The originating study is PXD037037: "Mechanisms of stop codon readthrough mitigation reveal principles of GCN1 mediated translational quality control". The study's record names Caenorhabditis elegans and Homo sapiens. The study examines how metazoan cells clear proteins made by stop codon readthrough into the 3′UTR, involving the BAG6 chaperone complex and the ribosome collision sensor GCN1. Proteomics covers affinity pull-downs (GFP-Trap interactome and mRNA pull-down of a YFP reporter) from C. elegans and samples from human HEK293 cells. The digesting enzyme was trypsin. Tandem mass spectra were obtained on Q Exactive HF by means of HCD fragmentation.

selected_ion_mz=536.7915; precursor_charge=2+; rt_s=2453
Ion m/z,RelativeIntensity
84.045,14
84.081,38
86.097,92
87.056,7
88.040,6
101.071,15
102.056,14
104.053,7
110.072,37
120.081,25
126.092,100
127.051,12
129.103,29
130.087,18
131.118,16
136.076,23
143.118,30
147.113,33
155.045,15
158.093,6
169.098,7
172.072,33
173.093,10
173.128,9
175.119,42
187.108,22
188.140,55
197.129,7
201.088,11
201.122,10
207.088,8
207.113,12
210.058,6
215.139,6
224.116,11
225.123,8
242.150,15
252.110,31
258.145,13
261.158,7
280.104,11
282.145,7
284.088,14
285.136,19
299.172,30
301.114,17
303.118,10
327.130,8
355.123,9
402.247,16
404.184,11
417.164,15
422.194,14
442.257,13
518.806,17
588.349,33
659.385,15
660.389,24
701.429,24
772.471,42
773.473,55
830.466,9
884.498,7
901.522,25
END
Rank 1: GNEALK(cm)NLR (moderate)
Labelled peaks: imm E-H2O at 84.045, imm L/I at 86.097, imm N at 87.056, imm E at 102.056, b2-NH3 at 155.045, y1-NH3 at 158.093, b2 at 172.072, y1 at 175.119, b3-NH3 at 284.088, b3 at 301.114, b4-NH3 at 355.123, y3 at 402.247, y7-H2O(2+) at 442.257, y4 at 588.349, y5 at 701.429, y6 at 772.471, y7 at 901.522